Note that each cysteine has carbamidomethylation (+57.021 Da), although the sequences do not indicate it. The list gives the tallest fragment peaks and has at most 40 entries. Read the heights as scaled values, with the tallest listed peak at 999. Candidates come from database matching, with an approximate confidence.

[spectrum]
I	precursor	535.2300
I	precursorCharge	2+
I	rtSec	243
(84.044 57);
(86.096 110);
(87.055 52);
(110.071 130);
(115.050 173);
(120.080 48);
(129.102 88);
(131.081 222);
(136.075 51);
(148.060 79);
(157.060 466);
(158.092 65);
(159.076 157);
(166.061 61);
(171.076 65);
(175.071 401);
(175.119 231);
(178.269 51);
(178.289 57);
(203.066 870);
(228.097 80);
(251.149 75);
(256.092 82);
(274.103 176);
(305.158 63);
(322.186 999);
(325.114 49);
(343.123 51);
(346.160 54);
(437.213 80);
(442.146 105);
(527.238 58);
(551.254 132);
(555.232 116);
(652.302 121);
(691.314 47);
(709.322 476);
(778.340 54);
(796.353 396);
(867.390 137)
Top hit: SDASGTNDFR, probability 99%
Calculated mass: 1068.4472 Da | Precursor mass error: -1.7 ppm | Share of listed intensity explained: 72% | Bond coverage: 8 of 9 | Source protein: Peroxidasin homolog (PXDN, Q92626) | Position in protein: 1377-1386 | Observed mass: 1068.445 Da | Order taken from the database: S1-D2
Marked peaks: 175.119: y1 +R, 322.186: y2 +F, 437.213: y3 +D, 551.254: y4 +N, 652.302: y5 +T, 709.322: y6 +G, 796.353: y7 +S, 867.390: y8 +A, 203.066: b2 +SD, 274.103: b3 +A, 158.092: y1-NH3, 305.158: y2-NH3, 691.314: y6-H2O, 346.160: y6-H2O++, 778.340: y7-H2O, 256.092: b3-H2O, 343.123: b4-H2O, 175.071: a2, 131.081: internal AS-CO, 159.076: internal AS, 87.055: imm N, 120.080: imm F

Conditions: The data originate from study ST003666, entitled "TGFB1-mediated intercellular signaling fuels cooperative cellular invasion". The biological source of the sample is Homo sapiens. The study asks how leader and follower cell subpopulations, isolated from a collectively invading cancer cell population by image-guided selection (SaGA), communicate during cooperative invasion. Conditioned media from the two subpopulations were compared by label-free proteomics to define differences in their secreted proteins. Sample conditions: material: conditioned medium; strain: follower subpopulation. Protease for the digest: trypsin. The mass spectrometer used was Thermo Orbitrap Fusion Lumos Tribrid, with HCD as the fragmentation method.